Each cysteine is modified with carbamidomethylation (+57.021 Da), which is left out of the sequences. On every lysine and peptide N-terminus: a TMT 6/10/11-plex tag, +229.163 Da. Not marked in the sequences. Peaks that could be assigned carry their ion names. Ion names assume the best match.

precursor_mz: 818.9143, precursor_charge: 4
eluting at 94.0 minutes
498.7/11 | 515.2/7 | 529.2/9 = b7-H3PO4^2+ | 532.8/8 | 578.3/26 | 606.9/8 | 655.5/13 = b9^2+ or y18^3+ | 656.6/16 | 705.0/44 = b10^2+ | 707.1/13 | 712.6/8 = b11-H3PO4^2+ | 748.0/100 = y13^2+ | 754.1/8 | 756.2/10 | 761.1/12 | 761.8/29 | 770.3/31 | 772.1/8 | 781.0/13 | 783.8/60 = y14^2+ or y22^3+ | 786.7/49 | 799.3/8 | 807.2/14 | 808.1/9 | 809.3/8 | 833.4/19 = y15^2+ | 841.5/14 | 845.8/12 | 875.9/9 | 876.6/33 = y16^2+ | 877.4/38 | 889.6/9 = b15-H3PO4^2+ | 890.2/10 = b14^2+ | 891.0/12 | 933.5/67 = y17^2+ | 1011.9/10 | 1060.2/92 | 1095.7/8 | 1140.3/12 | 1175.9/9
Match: RLS(ph)EEACPGVLSVAPTVTQPPGREEQR [0.90]
PTMs: phosphorylation on S3 | Molecular formula: C132[13C]4H228N40[15N]O48PS | Theoretical neutral mass: 3271.6223 Da | Precursor error: +1.8 ppm | Share of listed intensity explained: 42% | Bond coverage: 4 of 26 | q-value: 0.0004 | Neutral mass: 3271.628 Da | Order not fixed by the main ion series: R1-V10, V13-A14, P15-R27

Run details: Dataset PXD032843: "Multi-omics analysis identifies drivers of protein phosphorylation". Origin (species): Mus musculus. enzyme=trypsin. These are CID spectra. MS2 resolution: low (0.5 m/z tolerance).